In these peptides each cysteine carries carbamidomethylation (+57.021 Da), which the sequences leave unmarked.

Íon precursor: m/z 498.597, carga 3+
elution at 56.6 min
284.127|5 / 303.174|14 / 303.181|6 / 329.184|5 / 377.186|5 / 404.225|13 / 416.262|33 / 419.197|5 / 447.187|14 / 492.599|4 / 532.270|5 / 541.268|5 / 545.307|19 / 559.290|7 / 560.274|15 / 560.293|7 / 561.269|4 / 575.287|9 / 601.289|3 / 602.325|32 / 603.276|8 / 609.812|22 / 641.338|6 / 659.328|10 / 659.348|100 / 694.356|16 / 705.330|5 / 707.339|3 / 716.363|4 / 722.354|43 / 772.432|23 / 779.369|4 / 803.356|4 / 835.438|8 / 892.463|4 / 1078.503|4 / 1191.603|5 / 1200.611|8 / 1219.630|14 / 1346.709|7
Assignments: 659.348 is y7; 722.354 is b6; 416.262 is y4; 602.325 is y6; 772.432 is y8; 609.812 is y12(2+); 545.307 is y5; 694.356 is a6; 560.274 is internal PGEYL; 447.187 is internal PGEY; 303.174 is y3; 1200.611 is y12-H2O; 835.438 is b7; 559.290 is b5; 1346.709 is y13; 641.338 is y7-H2O; 705.330 is b6-NH3; 1191.603 is b11; 892.463 is b8; 492.599 is p-H2O(3+); 601.289 is y12-NH3(2+)
Candidate sequences:
1) FKPGEYLGGELAGR (confidence 99%)
Mods: none
Cleavages seen: 9 of 13
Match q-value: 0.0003
Order not fixed by the main ion series: P3-E5, A12-R14

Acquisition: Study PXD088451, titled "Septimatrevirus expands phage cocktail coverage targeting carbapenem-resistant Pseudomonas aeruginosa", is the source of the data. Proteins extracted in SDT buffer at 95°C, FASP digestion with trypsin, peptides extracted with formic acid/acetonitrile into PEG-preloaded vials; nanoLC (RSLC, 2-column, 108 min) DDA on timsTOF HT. Digest: trypsin. The spectra were recorded on timsTOF HT.